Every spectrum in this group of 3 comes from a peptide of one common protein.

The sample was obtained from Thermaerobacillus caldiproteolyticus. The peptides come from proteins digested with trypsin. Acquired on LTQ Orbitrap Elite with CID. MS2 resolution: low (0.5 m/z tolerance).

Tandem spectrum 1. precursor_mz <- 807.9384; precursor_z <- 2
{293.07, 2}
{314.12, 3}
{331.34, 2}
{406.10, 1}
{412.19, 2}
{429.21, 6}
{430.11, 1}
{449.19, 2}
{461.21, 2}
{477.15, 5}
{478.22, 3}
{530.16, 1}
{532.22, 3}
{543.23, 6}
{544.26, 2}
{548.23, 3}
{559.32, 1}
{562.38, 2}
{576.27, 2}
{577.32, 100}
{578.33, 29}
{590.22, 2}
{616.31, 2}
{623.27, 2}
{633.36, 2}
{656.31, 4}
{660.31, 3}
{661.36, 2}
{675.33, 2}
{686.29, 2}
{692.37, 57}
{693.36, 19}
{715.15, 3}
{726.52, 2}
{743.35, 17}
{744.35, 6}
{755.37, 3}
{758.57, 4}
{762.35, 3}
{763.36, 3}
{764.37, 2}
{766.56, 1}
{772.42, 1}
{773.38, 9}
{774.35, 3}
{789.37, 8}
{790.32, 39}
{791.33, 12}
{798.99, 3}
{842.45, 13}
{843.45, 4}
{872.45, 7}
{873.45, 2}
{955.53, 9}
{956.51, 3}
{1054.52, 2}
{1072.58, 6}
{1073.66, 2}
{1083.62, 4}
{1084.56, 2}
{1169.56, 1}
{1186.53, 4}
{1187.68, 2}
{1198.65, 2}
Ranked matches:
  VSTEDKIVSINPANK (very strong, 99%)
Fragment ions: {"314.12": "y3-H2O", "429.21": "y4", "430.11": "y4 iso1", "532.22": "b5", "543.23": "y5", "544.26": "y5 iso1", "656.31": "y6", "660.31": "b6", "743.35": "y7", "744.35": "y7 iso1", "755.37": "b7-H2O", "758.57": "y14(2+)", "773.38": "b7", "774.35": "b7 iso1", "798.99": "parent-H2O(2+)", "842.45": "y8", "843.45": "y8 iso1", "872.45": "b8", "873.45": "b8 iso1", "955.53": "y9", "956.51": "y9 iso1", "1054.52": "b10-H2O", "1072.58": "b10", "1073.66": "b10 iso1", "1083.62": "y10", "1084.56": "y10 iso1", "1186.53": "b11", "1187.68": "b11 iso1"}

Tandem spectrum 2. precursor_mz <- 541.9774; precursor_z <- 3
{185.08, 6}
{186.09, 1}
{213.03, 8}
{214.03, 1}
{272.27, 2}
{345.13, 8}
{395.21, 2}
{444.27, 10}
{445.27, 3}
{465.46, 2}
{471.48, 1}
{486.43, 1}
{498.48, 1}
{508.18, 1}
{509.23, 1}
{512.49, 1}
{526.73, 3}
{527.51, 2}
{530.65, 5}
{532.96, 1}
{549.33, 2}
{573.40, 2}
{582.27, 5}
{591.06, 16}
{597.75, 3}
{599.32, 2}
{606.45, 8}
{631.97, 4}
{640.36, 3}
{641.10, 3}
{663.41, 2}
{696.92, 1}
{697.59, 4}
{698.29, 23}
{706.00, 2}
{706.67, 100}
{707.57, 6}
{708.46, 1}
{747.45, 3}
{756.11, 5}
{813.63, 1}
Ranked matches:
  IVSINPANKNEVIGR (very strong, 99%)
Fragment ions: {"185.08": "a2", "213.03": "b2", "272.27": "a3", "345.13": "y3", "444.27": "y4", "445.27": "y4 iso1", "591.06": "b11(2+)", "640.36": "b12(2+)", "698.29": "y13-NH3(2+)", "706.67": "y13(2+)", "756.11": "y14(2+)"}

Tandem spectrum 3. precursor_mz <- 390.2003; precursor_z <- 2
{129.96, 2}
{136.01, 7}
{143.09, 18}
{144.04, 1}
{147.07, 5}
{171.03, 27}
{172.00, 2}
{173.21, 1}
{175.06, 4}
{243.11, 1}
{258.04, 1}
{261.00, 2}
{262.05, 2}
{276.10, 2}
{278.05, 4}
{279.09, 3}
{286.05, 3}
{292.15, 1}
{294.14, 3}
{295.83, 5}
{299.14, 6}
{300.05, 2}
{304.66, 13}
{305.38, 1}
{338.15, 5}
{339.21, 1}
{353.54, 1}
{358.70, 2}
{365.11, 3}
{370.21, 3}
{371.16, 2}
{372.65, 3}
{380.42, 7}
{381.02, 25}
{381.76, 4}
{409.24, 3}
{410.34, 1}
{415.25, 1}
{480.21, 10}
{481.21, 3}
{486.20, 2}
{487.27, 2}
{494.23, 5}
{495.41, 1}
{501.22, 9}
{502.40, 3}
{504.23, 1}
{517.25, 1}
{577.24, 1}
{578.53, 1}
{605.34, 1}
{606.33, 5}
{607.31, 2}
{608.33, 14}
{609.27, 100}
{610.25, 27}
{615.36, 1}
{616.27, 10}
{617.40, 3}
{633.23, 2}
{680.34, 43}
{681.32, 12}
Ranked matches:
  VADEAFK (very strong, 99%)
Fragment ions: {"129.96": "y1-NH3", "143.09": "a2", "147.07": "y1", "171.03": "b2", "286.05": "b3", "294.14": "y2", "365.11": "y3", "381.02": "parent-H2O(2+)", "494.23": "y4", "495.41": "y4 iso1", "609.27": "y5", "610.25": "y5 iso1", "616.27": "b6-NH3", "617.40": "b6-NH3 iso1", "680.34": "y6", "681.32": "y6 iso1"}

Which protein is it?
1-pyrroline-5-carboxylate dehydrogenase (rocA, A0A7V9ZA40).

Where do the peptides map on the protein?
VSTEDKIVSINPANK (46-60), IVSINPANKNEVIGR (52-66), VADEAFK (81-87).

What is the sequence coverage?
28/515 residues (5%).